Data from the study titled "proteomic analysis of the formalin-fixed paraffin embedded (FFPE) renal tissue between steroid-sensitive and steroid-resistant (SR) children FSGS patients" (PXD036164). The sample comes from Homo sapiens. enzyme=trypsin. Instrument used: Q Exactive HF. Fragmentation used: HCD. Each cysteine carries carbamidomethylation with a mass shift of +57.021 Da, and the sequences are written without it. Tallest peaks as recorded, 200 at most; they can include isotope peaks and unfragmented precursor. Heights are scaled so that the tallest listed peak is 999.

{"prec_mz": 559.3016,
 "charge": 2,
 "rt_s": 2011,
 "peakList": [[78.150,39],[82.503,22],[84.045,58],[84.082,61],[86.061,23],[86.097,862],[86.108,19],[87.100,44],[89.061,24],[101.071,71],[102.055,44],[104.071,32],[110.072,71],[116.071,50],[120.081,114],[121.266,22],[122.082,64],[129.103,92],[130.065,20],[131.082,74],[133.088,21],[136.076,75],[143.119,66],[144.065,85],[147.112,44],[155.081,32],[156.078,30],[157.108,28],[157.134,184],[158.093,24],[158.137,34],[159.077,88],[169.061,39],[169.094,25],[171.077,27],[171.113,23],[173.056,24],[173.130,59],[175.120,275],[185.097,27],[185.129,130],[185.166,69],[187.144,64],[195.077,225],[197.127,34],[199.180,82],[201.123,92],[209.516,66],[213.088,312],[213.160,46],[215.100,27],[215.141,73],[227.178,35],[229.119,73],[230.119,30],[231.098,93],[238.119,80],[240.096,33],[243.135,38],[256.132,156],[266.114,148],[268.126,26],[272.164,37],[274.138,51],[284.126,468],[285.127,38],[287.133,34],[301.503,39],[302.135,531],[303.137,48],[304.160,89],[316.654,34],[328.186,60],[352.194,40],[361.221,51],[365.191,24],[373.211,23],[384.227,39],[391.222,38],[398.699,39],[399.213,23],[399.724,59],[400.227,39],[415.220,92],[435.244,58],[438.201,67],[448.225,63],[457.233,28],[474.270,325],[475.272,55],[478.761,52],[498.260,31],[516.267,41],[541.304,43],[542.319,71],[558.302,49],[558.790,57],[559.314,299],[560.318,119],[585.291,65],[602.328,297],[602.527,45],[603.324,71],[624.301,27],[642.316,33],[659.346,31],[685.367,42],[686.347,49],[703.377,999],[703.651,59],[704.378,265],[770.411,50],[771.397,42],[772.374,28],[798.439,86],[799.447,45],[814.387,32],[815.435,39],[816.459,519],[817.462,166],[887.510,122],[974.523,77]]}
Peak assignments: 703.38 is y(6) | 86.10 is immonium L/I | 302.14 is b(3) | 816.46 is y(7) | 284.13 is b(3)-H2O | 474.27 is y(4) | 213.09 is b(2)-H2O | 602.33 is y(5) | 175.12 is y(1) | 704.38 is y(6) 13C | 157.13 is int(AL-CO) | 817.46 is y(7) 13C | 185.13 is int(AL) | 887.51 is y(8) | 231.10 is b(2) | 415.22 is b(4) | 304.16 is y(2) | 159.08 is int(SA) | 798.44 is y(7)-H2O | 144.07 is b(1) | 974.52 is y(9) | 131.08 is int(SA-CO) | 215.14 is int(LT) | 101.07 is immonium Q | 143.12 is int(GL-CO) | 585.29 is y(5)-NH3 | 187.14 is int(LT-CO) | 399.72 is y(7)-H2O^2+ | 84.05 is immonium E-H2O | 435.24 is y(8)-H2O^2+ | 475.27 is y(4) 13C | 478.76 is y(9)-H2O^2+ | 274.14 is a(3) | 116.07 is a(1) | 686.35 is y(6)-NH3 | 303.14 is b(3) 13C | 799.45 is y(7)-H2O 13C | 102.06 is immonium E | 87.10 is immonium L/I 13C | 685.37 is y(6)-H2O | 516.27 is b(5) | 352.19 is y(6)^2+ | 400.23 is y(7)-H2O^2+ 13C | 243.14 is int(LE) | 285.13 is b(3)-H2O 13C | 272.16 is int(SAL) | 158.14 is int(AL-CO) 13C | 287.13 is y(2)-NH3 | 498.26 is b(5)-H2O | 157.11 is y(1)-H2O | 457.23 is y(4)-NH3 | 158.09 is y(1)-NH3 | 373.21 is int(SALT) | 171.11 is int(GL)
Likeliest peptide: (ac)-TSALTQGLER (0.99)
Modified residues: acetylation on the N-terminus
Molecular formula: C46H80N14O18
Share of listed intensity explained: 67%
Precursor neutral mass: 1116.589 Da